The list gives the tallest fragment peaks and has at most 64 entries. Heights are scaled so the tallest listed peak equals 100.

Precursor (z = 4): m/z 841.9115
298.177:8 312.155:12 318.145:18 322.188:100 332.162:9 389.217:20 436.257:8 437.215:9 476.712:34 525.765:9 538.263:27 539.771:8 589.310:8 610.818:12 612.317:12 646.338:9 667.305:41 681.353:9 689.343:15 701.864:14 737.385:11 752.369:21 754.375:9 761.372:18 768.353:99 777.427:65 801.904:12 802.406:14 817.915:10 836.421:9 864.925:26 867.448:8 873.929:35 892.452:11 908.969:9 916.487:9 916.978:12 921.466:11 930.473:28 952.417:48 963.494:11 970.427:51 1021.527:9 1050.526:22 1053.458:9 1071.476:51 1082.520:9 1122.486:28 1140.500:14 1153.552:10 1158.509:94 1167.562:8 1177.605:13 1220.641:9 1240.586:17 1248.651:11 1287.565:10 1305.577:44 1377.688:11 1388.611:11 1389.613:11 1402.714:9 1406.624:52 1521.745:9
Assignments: {"322.188": "y2", "437.215": "y3", "538.263": "y4", "667.305": "y5", "768.353": "y6", "970.427": "y7", "1071.476": "y8", "1158.509": "y9", "1305.577": "y10", "1406.624": "y11", "1521.745": "y27(2+)", "436.257": "b5", "1402.714": "b14", "701.864": "b14(2+)", "737.385": "b15(2+)", "801.904": "b16(2+)", "873.929": "b18(2+)", "930.473": "b19(2+)", "952.417": "y7-H2O", "476.712": "y7-H2O(2+)", "1053.458": "y8-H2O", "1140.500": "y9-H2O", "1287.565": "y10-H2O", "1388.611": "y11-H2O", "836.421": "b17-H2O(2+)", "864.925": "b18-H2O(2+)", "921.466": "b19-H2O(2+)", "1021.527": "b21-H2O(2+)", "298.177": "int. PLS", "802.406": "b16(2+) 13C", "1389.613": "y11-H2O 13C"}
Call: GPAPLSLALAHC(cam)DVAESGLVTFSTW(ox)TETDFR - very likely, 90%
Molecular formula: C149H226N38O49S; Monoisotopic mass: 3363.6082 Da; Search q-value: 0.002; Protein: Cytochrome b6-f complex iron-sulfur subunit, chloroplastic (petC, P49728); Position in protein: 168-198; Species: Chlamydomonas reinhardtii; Residues whose order the peaks leave open: G1-P4, S6-V14, S17-G18, F30-R31

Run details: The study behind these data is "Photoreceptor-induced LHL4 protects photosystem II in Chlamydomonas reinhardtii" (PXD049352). organism=Chlamydomonas reinhardtii. Protease used: trypsin. MS/MS acquired on Orbitrap Exploris 480.